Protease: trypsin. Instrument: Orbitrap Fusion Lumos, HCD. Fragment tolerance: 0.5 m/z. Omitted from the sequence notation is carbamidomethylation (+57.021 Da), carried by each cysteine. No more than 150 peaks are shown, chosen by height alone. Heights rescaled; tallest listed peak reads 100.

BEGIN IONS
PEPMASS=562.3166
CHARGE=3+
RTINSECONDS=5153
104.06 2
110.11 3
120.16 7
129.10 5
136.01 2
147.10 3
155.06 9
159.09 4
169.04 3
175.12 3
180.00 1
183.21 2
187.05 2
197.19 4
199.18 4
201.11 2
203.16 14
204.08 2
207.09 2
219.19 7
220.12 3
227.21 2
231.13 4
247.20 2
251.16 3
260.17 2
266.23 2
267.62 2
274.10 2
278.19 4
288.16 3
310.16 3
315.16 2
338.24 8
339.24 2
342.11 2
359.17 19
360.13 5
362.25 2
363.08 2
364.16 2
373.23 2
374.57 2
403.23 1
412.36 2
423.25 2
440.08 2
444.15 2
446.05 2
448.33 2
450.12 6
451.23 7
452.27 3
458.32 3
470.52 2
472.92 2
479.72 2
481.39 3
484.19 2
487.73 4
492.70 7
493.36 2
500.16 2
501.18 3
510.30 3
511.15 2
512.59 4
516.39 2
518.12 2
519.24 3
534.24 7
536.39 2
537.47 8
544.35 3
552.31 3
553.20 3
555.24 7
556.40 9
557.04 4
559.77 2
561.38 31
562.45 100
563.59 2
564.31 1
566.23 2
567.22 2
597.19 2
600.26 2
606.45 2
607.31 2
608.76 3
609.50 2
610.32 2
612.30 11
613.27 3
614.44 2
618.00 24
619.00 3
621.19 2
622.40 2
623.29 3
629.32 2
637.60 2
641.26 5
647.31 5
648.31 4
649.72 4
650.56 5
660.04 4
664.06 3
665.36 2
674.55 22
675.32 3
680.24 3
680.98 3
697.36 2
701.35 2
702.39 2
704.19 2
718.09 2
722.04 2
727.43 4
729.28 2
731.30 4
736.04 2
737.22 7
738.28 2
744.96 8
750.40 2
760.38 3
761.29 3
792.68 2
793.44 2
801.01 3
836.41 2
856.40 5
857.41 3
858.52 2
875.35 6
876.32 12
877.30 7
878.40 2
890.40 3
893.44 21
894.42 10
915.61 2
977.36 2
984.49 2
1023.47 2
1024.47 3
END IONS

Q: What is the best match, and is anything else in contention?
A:
* (pyro)-QLILLHKEDGPVPSR 99%

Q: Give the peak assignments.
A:
110.11 → immonium H
175.12 → y1
207.09 → b2-H2O
310.16 → a3
338.24 → b3
359.17 → y3
360.13 → y3 iso1
364.16 → y7^2
451.23 → b4
452.27 → b4 iso1
458.32 → y4
479.72 → b8^2
492.70 → y9^2
536.39 → a5
537.47 → b9^2
555.24 → y5
556.40 → parent-H2O^3
612.30 → y6
613.27 → y6 iso1
618.00 → y11^2
664.06 → b12^2
674.55 → y12^2
701.35 → b6
727.43 → y7
856.40 → y8
984.49 → y9

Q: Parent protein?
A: Patatin-like phospholipase domain-containing protein 7 (Pnpla7, A2AJ88), residues 872 to 886.

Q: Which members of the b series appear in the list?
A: b3, b4, b6, b8, b9 and b12.

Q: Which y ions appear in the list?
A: y1, y3, y4, y5, y6, y7, y8, y9, y11 and y12.

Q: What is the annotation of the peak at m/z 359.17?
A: The annotation at m/z 359.17 is y3, which stands for the last 3 residues (PSR), charge 1+.